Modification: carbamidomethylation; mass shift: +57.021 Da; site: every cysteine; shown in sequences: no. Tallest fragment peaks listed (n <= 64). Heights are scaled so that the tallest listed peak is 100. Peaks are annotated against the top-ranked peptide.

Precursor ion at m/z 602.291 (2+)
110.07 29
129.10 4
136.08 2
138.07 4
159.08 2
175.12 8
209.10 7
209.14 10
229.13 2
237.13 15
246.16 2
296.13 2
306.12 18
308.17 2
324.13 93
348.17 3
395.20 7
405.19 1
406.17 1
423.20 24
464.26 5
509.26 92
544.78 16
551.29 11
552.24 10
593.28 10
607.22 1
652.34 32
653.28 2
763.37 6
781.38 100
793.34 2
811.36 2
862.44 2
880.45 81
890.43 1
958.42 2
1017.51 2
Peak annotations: 781.38 y7; 324.13 b3; 509.26 y9++; 880.45 y8; 652.34 y6; 110.07 immonium H; 423.20 b4; 306.12 b3-H2O; 544.78 y10++; 237.13 int. HV; 551.29 y5; 209.14 int. HV-CO; 593.28 precursor-H2O++; 552.24 b5; 175.12 y1; 209.10 int. AH; 395.20 a4; 763.37 y7-H2O; 464.26 y4; 308.17 int. AHV; 296.13 a3; 653.28 b6; 862.44 y8-H2O; 793.34 b8-H2O; 246.16 y2; 229.13 y2-NH3; 159.08 a2; 811.36 b8; 1017.51 y9; 958.42 b9; 405.19 b4-H2O
Matches:
1. DAHVETSAFAR (0.99)
Chemical formula: C51H78N16O18 | Cleavages seen: 10 of 10 | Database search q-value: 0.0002 | Source protein: DNA-directed RNA polymerase subunit beta' (rpoC, A0QS66) | Location: 912-922 | Neutral mass: 1202.567 Da | Residues whose order the peaks leave open: none

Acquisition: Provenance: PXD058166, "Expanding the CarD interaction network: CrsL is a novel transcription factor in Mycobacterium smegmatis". The sample comes from Mycolicibacterium smegmatis. Anti-FLAG M2 resin immunoprecipitation from lysates, elution with 3x FLAG peptide, tryptic digestion; nanoLC on Acclaim PepMap100 50 cm column coupled to Orbitrap Fusion Lumos, label-free. The sample: material: cells; genotype: CarD-FLAG; treatment: anhydrotetracycline induction; dose: 1 ng/mL anhydrotetracycline; time: exponential phase (6 h); medium: Middlebrook 7H9 with 0.2% glycerol and 0.05% Tween 80; extract: anti-FLAG immunoprecipitation eluate. Digest: trypsin. Run on Orbitrap Fusion Lumos, fragmented with HCD.